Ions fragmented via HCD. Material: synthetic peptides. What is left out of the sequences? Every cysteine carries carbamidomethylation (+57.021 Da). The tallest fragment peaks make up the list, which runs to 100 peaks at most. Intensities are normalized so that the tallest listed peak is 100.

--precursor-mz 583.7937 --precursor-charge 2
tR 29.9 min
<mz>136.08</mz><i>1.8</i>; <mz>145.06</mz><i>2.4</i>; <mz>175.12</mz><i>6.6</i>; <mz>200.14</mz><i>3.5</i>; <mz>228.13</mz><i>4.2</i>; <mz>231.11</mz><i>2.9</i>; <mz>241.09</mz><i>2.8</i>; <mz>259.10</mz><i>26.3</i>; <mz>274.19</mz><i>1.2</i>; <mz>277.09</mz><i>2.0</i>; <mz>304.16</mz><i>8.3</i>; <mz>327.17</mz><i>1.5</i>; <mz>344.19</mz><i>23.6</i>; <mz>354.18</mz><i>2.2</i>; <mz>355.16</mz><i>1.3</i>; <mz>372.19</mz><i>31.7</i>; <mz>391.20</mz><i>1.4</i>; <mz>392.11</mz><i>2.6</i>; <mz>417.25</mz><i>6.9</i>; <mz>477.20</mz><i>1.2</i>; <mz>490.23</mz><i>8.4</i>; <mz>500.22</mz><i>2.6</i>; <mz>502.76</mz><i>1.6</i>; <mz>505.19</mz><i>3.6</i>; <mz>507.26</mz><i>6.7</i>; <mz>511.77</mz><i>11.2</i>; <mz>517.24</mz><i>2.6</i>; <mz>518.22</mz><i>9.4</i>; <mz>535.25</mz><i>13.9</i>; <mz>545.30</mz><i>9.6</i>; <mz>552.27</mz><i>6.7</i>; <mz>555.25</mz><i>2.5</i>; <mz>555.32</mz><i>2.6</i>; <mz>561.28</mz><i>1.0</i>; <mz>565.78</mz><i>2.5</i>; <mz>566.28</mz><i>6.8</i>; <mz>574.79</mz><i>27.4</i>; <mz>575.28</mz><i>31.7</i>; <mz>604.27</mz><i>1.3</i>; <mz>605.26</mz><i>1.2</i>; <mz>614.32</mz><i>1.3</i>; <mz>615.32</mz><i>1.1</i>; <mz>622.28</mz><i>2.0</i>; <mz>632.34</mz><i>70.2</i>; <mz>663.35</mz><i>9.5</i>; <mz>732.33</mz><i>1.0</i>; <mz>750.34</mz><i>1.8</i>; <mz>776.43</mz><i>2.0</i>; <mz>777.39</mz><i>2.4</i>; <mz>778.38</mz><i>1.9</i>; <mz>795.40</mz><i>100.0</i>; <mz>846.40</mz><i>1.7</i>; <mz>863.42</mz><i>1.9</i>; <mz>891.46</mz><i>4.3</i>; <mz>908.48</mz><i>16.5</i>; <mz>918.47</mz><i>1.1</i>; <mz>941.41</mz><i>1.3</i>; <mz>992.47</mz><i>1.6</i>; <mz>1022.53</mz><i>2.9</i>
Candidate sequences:
#1 GSNLYSQLER	confident
Mods: none
Calculated mass: 1165.5728 Da
Error: +0.1 ppm
Interpreted peaks: 136.08 -> imm Y | 145.06 -> b2 | 175.12 -> y1 | 200.14 -> NL-CO internal | 228.13 -> NL internal | 231.11 -> a3 | 241.09 -> b3-H2O | 259.10 -> b3 | 304.16 -> y2 | 344.19 -> a4 | 354.18 -> b4-H2O | 355.16 -> b4-NH3 | 372.19 -> b4 | 391.20 -> NLY internal | 417.25 -> y3 | 502.76 -> y8-H2O(2+) | 507.26 -> a5 | 511.77 -> y8(2+) | 517.24 -> b5-H2O | 518.22 -> b5-NH3 | 535.25 -> b5 | 545.30 -> y4 | 574.79 -> prec-H2O(2+) | 575.28 -> prec-NH3(2+) | 604.27 -> b6-H2O | 605.26 -> b6-NH3 | 614.32 -> y5-H2O | 622.28 -> b6 | 632.34 -> y5 | 732.33 -> b7-H2O | 750.34 -> b7 | 777.39 -> y6-H2O | 795.40 -> y6 | 846.40 -> b8-NH3 | 863.42 -> b8 | 891.46 -> y7-NH3 | 908.48 -> y7 | 992.47 -> b9 | 1022.53 -> y8